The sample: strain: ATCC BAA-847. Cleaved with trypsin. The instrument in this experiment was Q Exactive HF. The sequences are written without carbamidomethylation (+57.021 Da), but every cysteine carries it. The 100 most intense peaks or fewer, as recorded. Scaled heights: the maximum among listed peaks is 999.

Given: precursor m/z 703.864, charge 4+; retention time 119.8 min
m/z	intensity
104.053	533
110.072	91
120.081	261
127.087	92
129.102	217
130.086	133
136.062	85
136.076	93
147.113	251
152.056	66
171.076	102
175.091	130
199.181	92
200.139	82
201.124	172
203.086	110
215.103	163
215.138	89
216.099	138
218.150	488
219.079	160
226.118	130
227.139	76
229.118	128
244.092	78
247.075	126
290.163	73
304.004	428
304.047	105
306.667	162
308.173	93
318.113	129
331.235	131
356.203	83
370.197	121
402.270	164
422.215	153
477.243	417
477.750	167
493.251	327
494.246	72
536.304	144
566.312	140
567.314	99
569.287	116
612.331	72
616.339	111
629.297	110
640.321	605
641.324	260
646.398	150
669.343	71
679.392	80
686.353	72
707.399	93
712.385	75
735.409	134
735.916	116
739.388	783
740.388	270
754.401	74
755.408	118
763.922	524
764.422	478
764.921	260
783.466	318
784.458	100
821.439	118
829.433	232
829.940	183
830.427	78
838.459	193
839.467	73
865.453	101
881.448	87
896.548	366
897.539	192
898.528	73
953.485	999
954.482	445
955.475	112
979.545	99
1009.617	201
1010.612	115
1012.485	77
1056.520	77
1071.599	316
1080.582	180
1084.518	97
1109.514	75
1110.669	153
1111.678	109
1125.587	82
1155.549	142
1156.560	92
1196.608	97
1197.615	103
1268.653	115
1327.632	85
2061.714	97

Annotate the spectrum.
y1 +K = 147.113, y2 +A = 218.150, y3 +I = 331.235, y4 +A = 402.270, y6 +ML = 646.398, y8 +LH = 896.548, y9 +I = 1009.617, y10 +T = 1110.669, y14^2 = 735.409, y15^2 +G = 763.922, y16^2 +M = 829.433, y25^3 = 881.448, b3 +AVH = 308.173, b4 +N = 422.215, b5 +A = 493.251, b6 +F = 640.321, b7 +V = 739.388, b7^2 = 370.197, b8 +V = 838.459, b9 +D = 953.485, b9^2 = 477.243, b10 +M = 1084.518, b11 +A = 1155.549, y1-H2O = 129.102, y1-NH3 = 130.086, y2-H2O = 200.139, y2-NH3 = 201.124, y15-NH3^2 = 755.408, b3-H2O = 290.163, b8-NH3 = 821.439, b11-H2O^2 = 569.287, internal MA-CO = 175.091, internal MA = 203.086, internal VD = 215.103, internal TI = 215.138, internal TN = 216.099, internal DM-CO = 219.079, internal DM = 247.075, internal DMA = 318.113, M immonium = 104.053, H immonium = 110.072, F immonium = 120.081, b9^2 isotope = 477.750, b6 isotope = 641.324, y14^2 isotope = 735.916, b7 isotope = 740.388, y15^2 isotope = 764.422, y15^2 2nd isotope = 764.921, y16^2 isotope = 829.940, b8 isotope = 839.467, b9 isotope = 954.482, y9 isotope = 1010.612, y10 isotope = 1111.678, b11 isotope = 1156.560

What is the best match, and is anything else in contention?
AVHNAFVVDMAMGGSTNTILHMLAIAK (confidence 99%)

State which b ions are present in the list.
b3, b4, b5, b6, b7, b8, b9, b10 and b11.